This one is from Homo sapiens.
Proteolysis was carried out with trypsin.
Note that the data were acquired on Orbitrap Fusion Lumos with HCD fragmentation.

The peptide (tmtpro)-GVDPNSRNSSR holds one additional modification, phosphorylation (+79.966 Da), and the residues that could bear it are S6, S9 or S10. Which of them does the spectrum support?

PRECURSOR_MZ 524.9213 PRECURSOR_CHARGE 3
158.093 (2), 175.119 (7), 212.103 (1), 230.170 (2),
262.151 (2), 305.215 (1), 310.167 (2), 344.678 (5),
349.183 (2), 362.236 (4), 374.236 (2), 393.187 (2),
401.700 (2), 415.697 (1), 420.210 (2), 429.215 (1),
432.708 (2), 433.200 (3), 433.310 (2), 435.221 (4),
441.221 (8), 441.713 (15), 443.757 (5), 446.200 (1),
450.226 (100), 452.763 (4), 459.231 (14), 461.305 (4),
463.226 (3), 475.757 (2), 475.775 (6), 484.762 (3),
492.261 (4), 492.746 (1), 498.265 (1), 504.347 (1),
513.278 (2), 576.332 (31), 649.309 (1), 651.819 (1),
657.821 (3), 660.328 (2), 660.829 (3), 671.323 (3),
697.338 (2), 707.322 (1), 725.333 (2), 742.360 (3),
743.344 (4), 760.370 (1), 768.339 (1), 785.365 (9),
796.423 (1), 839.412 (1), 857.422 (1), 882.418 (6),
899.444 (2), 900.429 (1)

The site turns out to be S6: (tmtpro)-GVDPNS(ph)RNSSR. Agreement with y5++ at 310.167, y3 at 349.183 and y4 at 463.226 is found for S6 but not for S9. y2 at 262.151, y5++ at 310.167 and y4 at 463.226: consistent with S6, not with S10.

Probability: 99%
Fragment annotation:
m/z 175.12: y1
m/z 262.15: y2
m/z 349.18: y3
m/z 463.23: y4
m/z 310.17: y5++
m/z 362.24: b1
m/z 461.31: b2
m/z 576.33: b3
m/z 158.09: y1-NH3
m/z 446.20: y4-NH3
m/z 344.68: y6-H3PO4++
m/z 401.70: y7-H3PO4++
m/z 899.44: y8-H3PO4
m/z 450.23: y8-H3PO4++
m/z 433.31: a2
m/z 492.26: p-H3PO4+++
m/z 212.10: PN internal
m/z 305.22: tag ion